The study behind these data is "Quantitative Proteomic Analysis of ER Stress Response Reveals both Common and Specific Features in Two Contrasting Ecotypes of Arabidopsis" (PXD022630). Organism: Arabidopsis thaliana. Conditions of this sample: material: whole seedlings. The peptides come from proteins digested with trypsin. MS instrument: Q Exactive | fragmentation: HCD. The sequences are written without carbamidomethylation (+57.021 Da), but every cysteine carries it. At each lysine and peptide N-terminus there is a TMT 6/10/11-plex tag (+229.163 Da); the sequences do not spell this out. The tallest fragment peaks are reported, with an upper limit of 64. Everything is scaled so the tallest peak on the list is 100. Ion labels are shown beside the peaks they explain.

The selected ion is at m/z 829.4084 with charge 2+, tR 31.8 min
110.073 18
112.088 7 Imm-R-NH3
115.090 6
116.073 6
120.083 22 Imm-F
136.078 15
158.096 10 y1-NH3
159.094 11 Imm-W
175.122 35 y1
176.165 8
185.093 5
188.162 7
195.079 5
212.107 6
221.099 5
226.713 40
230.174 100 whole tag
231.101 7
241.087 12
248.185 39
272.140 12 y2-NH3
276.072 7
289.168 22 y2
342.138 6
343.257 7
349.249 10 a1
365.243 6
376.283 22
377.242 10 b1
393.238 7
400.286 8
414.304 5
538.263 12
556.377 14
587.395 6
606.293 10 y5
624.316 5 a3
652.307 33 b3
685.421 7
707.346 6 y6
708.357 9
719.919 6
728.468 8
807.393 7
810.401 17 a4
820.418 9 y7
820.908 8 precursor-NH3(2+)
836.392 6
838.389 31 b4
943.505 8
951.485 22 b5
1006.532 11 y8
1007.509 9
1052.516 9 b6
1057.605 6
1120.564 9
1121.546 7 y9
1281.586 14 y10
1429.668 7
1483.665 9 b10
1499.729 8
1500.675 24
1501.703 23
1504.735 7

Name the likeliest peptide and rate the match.
- FCN(deam)WITSTENR	firm, 98%

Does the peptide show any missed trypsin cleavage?
There are none.